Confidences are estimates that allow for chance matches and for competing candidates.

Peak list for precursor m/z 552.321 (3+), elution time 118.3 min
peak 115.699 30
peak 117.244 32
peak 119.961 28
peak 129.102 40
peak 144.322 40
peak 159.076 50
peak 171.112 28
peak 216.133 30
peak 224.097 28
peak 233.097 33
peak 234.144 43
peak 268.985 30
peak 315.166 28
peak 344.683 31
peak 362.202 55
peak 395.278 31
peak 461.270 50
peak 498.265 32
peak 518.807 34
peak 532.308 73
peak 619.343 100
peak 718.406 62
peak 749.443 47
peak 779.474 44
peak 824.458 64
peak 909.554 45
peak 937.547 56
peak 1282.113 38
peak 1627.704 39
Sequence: TGPGLRELIVSAVGASK 0.99
Monoisotopic mass: 1653.9414 Da
Intensity explained: 61%
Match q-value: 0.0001
Protein: H15 domain-containing protein (LOC115593594, A0A671TSE9)
Residues: 28-44
Protein's organism: Sparus aurata
Neutral mass: 1653.941 Da
Peaks accounted for:
peak 115.699 30 <?>
peak 117.244 32 <?>
peak 119.961 28 <?>
peak 129.102 40 <y1-H2O>
peak 144.322 40 <?>
peak 159.076 50 <b2>
peak 171.112 28 <internal GL>
peak 216.133 30 <y2-H2O>
peak 224.097 28 <?>
peak 233.097 33 <?>
peak 234.144 43 <y2>
peak 268.985 30 <?>
peak 315.166 28 <internal SAVG>
peak 344.683 31 <?>
peak 362.202 55 <y4>
peak 395.278 31 <?>
peak 461.270 50 <y5>
peak 498.265 32 <?>
peak 518.807 34 <b10^2+>
peak 532.308 73 <y6>
peak 619.343 100 <y7>
peak 718.406 62 <y8>
peak 749.443 47 <?>
peak 779.474 44 <?>
peak 824.458 64 <b8>
peak 909.554 45 <a9>
peak 937.547 56 <b9>
peak 1282.113 38 <?>
peak 1627.704 39 <?>

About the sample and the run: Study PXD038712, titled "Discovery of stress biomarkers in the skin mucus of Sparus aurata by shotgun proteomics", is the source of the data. Species: Sparus aurata. Sample conditions: material: skin mucus; treatment: hypoxia. Protease: trypsin. MS used: Q Exactive.